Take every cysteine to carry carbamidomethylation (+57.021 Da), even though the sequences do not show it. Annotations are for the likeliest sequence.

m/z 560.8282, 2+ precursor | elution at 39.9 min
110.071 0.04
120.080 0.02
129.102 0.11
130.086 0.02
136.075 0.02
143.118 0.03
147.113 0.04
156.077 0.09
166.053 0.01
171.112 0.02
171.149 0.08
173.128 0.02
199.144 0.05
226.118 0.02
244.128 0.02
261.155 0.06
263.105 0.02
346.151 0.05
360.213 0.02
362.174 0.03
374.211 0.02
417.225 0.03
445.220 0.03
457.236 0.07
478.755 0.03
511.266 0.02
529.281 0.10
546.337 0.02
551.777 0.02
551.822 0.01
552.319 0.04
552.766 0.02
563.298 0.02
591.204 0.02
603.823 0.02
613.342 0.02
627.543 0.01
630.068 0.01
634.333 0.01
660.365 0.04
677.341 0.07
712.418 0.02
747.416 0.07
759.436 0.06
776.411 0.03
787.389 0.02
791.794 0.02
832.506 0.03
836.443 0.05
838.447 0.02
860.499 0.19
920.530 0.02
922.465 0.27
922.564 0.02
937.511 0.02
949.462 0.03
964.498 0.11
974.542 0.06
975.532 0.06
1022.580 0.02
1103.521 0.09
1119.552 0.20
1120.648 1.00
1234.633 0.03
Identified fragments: y1 147.113, y2 261.155, y7 920.530, b5 634.333, b6 747.416, b6++ 374.211, b7 860.499, b8 974.542, y1-H2O 129.102, y1-NH3 130.086, y2-NH3 244.128, a2 173.128, a7 832.506, precursor-H2O++ 551.822, precursor-NH3++ 552.319, precursor 1120.648, imm. Y 136.075
Sequence: VTYRNLINK (very strong, 99%)
Theoretical neutral mass: 1119.6400 Da
Error: +1.6 ppm
Backbone bonds with an ion: 5 of 8

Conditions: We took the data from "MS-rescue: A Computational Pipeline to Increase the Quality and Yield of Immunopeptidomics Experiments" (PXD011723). The biological material was derived from Homo sapiens. There was no protease digestion in this experiment. Measurements were performed with Orbitrap Fusion Lumos as the instrument.